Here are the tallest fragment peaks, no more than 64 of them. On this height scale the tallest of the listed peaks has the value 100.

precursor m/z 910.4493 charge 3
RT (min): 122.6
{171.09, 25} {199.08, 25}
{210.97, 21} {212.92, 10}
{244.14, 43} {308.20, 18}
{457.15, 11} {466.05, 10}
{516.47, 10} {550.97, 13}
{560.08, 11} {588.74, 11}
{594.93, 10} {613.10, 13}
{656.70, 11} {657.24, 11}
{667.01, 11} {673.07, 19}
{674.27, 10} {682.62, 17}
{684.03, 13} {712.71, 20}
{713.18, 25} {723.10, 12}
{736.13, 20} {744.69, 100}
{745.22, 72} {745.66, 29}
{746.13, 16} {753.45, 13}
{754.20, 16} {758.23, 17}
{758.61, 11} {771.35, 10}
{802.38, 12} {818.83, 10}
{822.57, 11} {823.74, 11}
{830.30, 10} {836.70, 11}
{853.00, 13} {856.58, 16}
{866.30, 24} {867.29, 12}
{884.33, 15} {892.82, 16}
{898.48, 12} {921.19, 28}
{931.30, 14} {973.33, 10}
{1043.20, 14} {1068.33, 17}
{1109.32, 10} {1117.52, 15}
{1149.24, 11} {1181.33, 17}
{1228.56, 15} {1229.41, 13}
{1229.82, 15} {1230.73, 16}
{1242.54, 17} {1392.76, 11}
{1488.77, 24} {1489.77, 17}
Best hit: VVIDENTINGDAPPLLM[Oxidation]YEEQQPK (90%)
Mass error: -0.2 ppm
Explained intensity: 35%
Bonds covered: 9 of 23
Species: Cupriavidus necator
Residues whose order the peaks leave open: I3-T7, N9-A12, P13-L15, E19-Q22, P23-K24
Fragment ions: y12++ = 744.69, y2 = 244.14, y7 = 921.19, a2 = 171.09, b2 = 199.08, y12 = 1488.77, y15++ or b8-H2O = 866.30, y6 = 758.23, y9 = 1181.33, y12 M+1 = 1489.77, y8 = 1068.33, b7-NH3 = 754.20, b8 = 884.33, b16-H2O++ = 822.57, b7 = 771.35

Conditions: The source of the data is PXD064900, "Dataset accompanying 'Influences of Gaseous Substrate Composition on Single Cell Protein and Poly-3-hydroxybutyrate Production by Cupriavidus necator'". The sample analysed here came from Cupriavidus necator H16. Cell lysis and trypsin digestion by pressure cycling; nanoLC 240 min on Ultimate 3000 with Orbitrap Fusion Lumos, data-dependent OT-IT acquisition; label-free quantification in Proteome Discoverer. Sample details: strain: H16 (ATCC 17699); material: cell pellet; medium: defined minimal medium DSM 55 modified. Enzyme: trypsin. Tandem mass spectra were obtained on Orbitrap Fusion Lumos. Expect fragment mass errors of up to 0.5 m/z.